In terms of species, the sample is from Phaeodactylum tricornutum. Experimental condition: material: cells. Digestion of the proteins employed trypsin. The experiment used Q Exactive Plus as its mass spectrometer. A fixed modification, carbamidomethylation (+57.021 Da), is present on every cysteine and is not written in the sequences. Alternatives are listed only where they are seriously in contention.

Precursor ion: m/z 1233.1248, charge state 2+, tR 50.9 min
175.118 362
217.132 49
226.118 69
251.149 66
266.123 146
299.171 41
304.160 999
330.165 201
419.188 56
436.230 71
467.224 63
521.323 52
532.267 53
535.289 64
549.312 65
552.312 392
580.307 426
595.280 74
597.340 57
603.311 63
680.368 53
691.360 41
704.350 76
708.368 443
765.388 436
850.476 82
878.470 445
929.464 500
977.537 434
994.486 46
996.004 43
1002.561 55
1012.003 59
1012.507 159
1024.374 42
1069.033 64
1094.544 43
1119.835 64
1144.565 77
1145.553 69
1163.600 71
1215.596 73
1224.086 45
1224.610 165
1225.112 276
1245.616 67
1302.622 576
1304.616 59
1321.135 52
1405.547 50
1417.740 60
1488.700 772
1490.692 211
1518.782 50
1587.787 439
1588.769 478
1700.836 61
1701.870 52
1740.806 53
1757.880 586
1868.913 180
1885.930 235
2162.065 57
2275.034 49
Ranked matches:
1. ITDLHQGIVWGTNTPQTALDER [almost certain]
Modified residues: none; Elemental formula: C107H169N31O36; Calculated monoisotopic mass: 2464.2347 Da; Precursor error: +0.2 ppm; Matched intensity: 83%; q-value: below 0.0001; Source protein: NAD-dependent epimerase/dehydratase domain-containing protein (PTTT1_LOCUS6303, A0A8J9S0J9); Taxon: Phaeodactylum tricornutum; Measured neutral mass: 2464.235 Da; Residues whose order the peaks leave open: I1-D3, N13-T14, P15-Q16
Annotation: y1 at 175.118; int. PQ at 226.118; int. LH at 251.149; int. HQ at 266.123; int. QGI at 299.171; y2 at 304.160; b3 at 330.165; y3 at 419.188; int. LHQG at 436.230; int. TDLH at 467.224; y4 at 532.267; a5 at 552.312; b5 at 580.307; y5 at 603.311; a6 at 680.368; y6 at 704.350; b6 at 708.368; b7 at 765.388; a8 at 850.476; b8 at 878.470; y8 at 929.464; b9 at 977.537; y18²⁺ at 1012.003; y9-H2O at 1012.507; y10 at 1144.565; b10 at 1163.600; p-NH3²⁺ at 1224.610; p-NH3²⁺ iso1 at 1225.112; y11 at 1245.616; y12 at 1302.622; b13-H2O at 1417.740; y13 at 1488.700; b14-H2O at 1518.782; y14 at 1587.787; y15 at 1700.836; y16 at 1757.880; y17-NH3 at 1868.913; y17 at 1885.930; b20 at 2162.065